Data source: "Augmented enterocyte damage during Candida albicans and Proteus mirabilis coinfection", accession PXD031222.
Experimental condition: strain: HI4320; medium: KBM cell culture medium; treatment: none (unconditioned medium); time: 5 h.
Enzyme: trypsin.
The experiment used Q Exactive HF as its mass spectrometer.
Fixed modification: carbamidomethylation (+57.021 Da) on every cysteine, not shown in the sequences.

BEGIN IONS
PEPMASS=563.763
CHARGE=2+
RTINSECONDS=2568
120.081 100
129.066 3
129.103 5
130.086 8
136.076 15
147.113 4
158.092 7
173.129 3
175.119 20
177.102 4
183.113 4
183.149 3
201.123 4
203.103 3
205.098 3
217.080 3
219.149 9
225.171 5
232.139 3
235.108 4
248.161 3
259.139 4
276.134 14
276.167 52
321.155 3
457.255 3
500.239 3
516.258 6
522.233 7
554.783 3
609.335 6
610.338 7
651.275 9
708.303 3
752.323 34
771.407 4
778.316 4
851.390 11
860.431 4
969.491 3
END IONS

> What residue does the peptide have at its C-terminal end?
R (arginine).

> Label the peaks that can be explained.
y(1)+ +R at 175.119; y(2)+ +T at 276.167; y(4)+ +MD at 522.233; y(5)+ +E at 651.275; y(6)+ +T at 752.323; y(7)+ +V at 851.390; b(2)+ +AG at 129.066; b(3)+ +F at 276.134; y(1)-NH3+ at 158.092; y(2)-NH3+ at 259.139; int VT-CO at 173.129; int GF-CO at 177.102; int VT-H2O at 183.113; int VT at 201.123; int GF at 205.098; int DT at 217.080; Imm-F at 120.081

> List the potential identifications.
AGFVTEMDTR
Posterior probability: 99%

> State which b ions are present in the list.
b2 and b3.

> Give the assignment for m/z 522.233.
The ion observed at m/z 522.233 is y(4)+. It represents the last 4 residues (MDTR), charge 1+.